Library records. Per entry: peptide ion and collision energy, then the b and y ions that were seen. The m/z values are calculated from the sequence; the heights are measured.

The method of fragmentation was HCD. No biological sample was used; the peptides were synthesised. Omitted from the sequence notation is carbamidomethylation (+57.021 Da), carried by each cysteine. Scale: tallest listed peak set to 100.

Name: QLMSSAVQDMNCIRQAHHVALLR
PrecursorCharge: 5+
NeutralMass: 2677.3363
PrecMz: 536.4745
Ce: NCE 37
mz: [175.119, 242.150, 354.729, 373.190, 423.259, 472.324, 529.960, 547.254, 571.393, 573.640, 600.857, 611.982, 618.292, 654.668, 657.399, 708.452, 737.415, 794.436, 845.510, 859.956, 917.470, 1044.606]
int: [66, 22, 52, 14, 9, 98, 13, 8, 100, 9, 17, 32, 31, 15, 12, 65, 18, 34, 18, 29, 25, 9]
annotation: ["y1+", "b2+", "y6++", "b3+", "y7++", "y4+", "y13+++", "b5+", "y5+", "y14+++", "y10++", "y15+++", "b6+", "y16+++", "y11++", "y6+", "y12++", "y13++", "y7+", "y14++", "y15++", "y9+"]

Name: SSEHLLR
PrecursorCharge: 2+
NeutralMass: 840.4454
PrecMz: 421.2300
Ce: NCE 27
mz: [175.071, 175.119, 269.677, 288.203, 304.114, 334.198, 377.714, 401.287, 441.173, 538.346, 554.257, 667.389, 754.421]
int: [26, 37, 100, 42, 2, 37, 76, 73, 20, 100, 19, 54, 10]
annotation: ["b2+", "y1+", "y4++", "y2+", "b3+", "y5++", "y6++", "y3+", "b4+", "y4+", "b5+", "y5+", "y6+"]

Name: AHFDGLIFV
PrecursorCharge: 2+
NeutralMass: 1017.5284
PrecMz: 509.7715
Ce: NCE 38
mz: [118.086, 209.103, 265.155, 356.172, 528.220, 641.304]
int: [25, 72, 100, 23, 45, 85]
annotation: ["y1+", "b2+", "y2+", "b3+", "b5+", "b6+"]

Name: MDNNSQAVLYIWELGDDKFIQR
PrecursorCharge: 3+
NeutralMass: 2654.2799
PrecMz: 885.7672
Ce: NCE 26
mz: [175.119, 247.075, 546.296, 703.857, 760.399, 841.930, 898.473, 948.007, 978.500, 983.525, 1047.555, 1091.071, 1091.584, 1148.092, 1406.706]
int: [11, 23, 7, 28, 28, 37, 80, 74, 32, 100, 79, 63, 79, 33, 24]
annotation: ["y1+", "b2+", "y9++", "y11++", "y12++", "y13++", "y14++", "y15++", "y8+", "y16++", "y17++", "y18++", "y9+", "y19++", "y11+"]